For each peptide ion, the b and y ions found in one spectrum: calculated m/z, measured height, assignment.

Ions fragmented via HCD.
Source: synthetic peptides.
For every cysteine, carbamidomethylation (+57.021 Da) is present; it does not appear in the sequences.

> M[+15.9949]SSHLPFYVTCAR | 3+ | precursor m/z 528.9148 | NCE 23
1078.503 <40> b9
1013.487 <20> y8
979.434 <260> b8
916.435 <30> y7
816.371 <350> b7
769.366 <200> y6
719.351 <20> y12++
675.835 <10> y11++
669.302 <10> b6
606.303 <519> y5
590.279 <60> b10++
572.250 <140> b5
563.789 <20> y9++
539.755 <110> b9++
507.234 <999> y4
490.221 <280> b8++
459.166 <30> b4
458.721 <20> y7++
408.689 <110> b7++
406.187 <200> y3
385.187 <90> y6++
335.155 <50> b6++
303.655 <130> y5++
286.628 <10> b5++
254.121 <90> y4++
246.156 <40> y2
175.119 <10> y1

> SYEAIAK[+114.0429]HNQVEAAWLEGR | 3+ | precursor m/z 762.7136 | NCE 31
1409.692 <160> y12
1272.633 <180> y11
1158.590 <200> y10
1030.532 <480> y9
1018.519 <719> y17++
953.998 <789> y16++
931.463 <999> y8
918.479 <519> y15++
861.937 <819> y14++
826.419 <539> y13++
802.421 <619> y7
731.383 <430> y6
705.350 <500> y12++
660.346 <350> y5
635.304 <240> b6
474.267 <360> y4
451.182 <500> b4
380.145 <400> b3
361.183 <160> y3
251.103 <699> b2
232.140 <200> y2
175.119 <130> y1

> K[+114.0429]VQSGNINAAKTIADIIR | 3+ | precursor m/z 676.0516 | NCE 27
1185.695 <50> y11
1097.570 <50> b10
1071.652 <40> y10
1026.533 <20> b9
1000.615 <80> y9
955.496 <20> b8
929.578 <110> y8
892.505 <180> y17++
842.971 <999> y16++
841.453 <40> b7
813.434 <40> b15++
801.483 <240> y7
778.941 <450> y15++
755.920 <10> b14++
735.425 <130> y14++
728.369 <40> b6
720.402 <30> b13++
706.915 <20> y13++
700.435 <80> y6
663.860 <30> b12++
649.893 <30> y12++
593.351 <40> y11++
587.351 <120> y5
557.304 <30> b4
536.330 <20> y10++
516.314 <30> y4
513.770 <50> b9++
500.811 <40> y9++
470.272 <120> b3
465.293 <50> y8++
421.230 <10> b7++
401.287 <80> y3
342.214 <220> b2
175.119 <40> y1

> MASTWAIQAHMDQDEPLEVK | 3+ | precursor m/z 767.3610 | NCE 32
1652.795 <70> y14
1539.711 <140> y13
1411.652 <440> y12
1340.615 <470> y11
1203.556 <410> y10
1085.018 <180> y19++
1072.516 <360> y9
1049.499 <470> y18++
1005.983 <200> y17++
957.489 <160> y8
955.459 <539> y16++
862.420 <979> y15++
829.430 <140> y7
826.901 <440> y14++
770.359 <250> y13++
714.403 <290> y6
706.330 <260> y12++
670.811 <330> y11++
585.361 <829> y5
488.308 <80> y4
375.224 <210> y3
290.117 <280> b3
246.181 <669> y2
203.085 <999> b2
147.113 <350> y1

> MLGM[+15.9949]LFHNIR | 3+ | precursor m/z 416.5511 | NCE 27
1003.514 <10> y8
799.457 <280> y6
686.373 <450> y5
558.803 <609> y9++
539.305 <500> y4
502.261 <999> y8++
473.750 <130> y7++
402.246 <210> y3
400.232 <190> y6++
343.690 <100> y5++
302.153 <10> b3
288.203 <60> y2
270.156 <80> y4++
245.132 <90> b2
175.119 <100> y1

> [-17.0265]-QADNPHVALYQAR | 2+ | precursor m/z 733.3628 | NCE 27
1054.579 <160> y9
957.526 <220> y8
929.448 <130> b9
820.468 <519> y7
816.363 <160> b8
745.326 <410> b7
721.399 <999> y6
650.362 <230> y5
646.258 <410> b6
584.815 <150> y10++
537.278 <180> y4
527.793 <719> y9++
509.199 <40> b5
479.267 <160> y8++
412.146 <150> b4
374.215 <110> y3
175.119 <100> y1

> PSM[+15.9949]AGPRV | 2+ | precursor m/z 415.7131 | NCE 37
733.366 <959> y7
646.334 <380> y6
499.299 <999> y5
428.262 <559> y4
403.165 <40> b4
371.240 <140> y3
367.187 <60> y7++
357.174 <40> b7++
332.127 <120> b3
323.671 <40> y6++
185.092 <400> b2
118.086 <20> y1

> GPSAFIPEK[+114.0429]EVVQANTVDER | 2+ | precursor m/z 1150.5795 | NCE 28
1996.997 <20> b18
1988.008 <10> y16
1840.940 <50> y15
1727.856 <999> y14
1630.803 <20> y13
1567.812 <20> b14
1501.760 <70> y12
1496.774 <40> b13
1368.716 <60> b12
1269.647 <50> b11
1259.623 <150> y11
1170.579 <30> b10
1130.580 <90> y10
1122.069 <20> y19++
1073.542 <30> y18++
1041.536 <50> b9
1031.512 <160> y9
1030.026 <40> y17++
994.508 <40> y16++
932.443 <210> y8
920.974 <220> y15++
864.432 <679> y14++
804.385 <110> y7
799.398 <30> b8
733.348 <60> y6
619.305 <40> y5
573.303 <440> b6
518.257 <20> y4
460.219 <240> b5
419.188 <60> y3
313.151 <50> b4
304.162 <150> y2
242.114 <30> b3
175.119 <40> y1

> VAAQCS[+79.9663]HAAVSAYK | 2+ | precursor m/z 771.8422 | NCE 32
1396.572 <50> b13
1372.572 <50> y12
1233.508 <90> b12
1173.476 <90> y10
1162.471 <50> b11
1013.445 <80> y9
976.371 <320> b9
905.334 <240> b8
846.447 <190> y8
834.296 <100> b7
722.308 <440> y13++
709.388 <420> y7
686.789 <659> y12++
651.271 <40> y11++
638.351 <350> y6
587.242 <90> y10++
581.739 <70> b11++
567.314 <300> y5
530.239 <80> b5
488.689 <150> b9++
468.245 <999> y4
453.170 <40> b8++
381.213 <280> y3
370.208 <150> b4
310.176 <859> y2
242.150 <220> b3
171.113 <549> b2
147.113 <629> y1

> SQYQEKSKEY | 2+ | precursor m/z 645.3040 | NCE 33
1108.527 <30> b9
1074.510 <529> y8
979.484 <100> b8
911.447 <240> y7
851.389 <120> b7
783.388 <280> y6
654.346 <210> y5
601.788 <60> y9++
554.767 <350> b9++
537.759 <300> y8++
526.251 <150> y4
507.220 <40> b4
490.246 <60> b8++
456.227 <40> y7++
439.219 <60> y3
379.161 <170> b3
311.124 <50> y2
216.098 <999> b2
182.081 <140> y1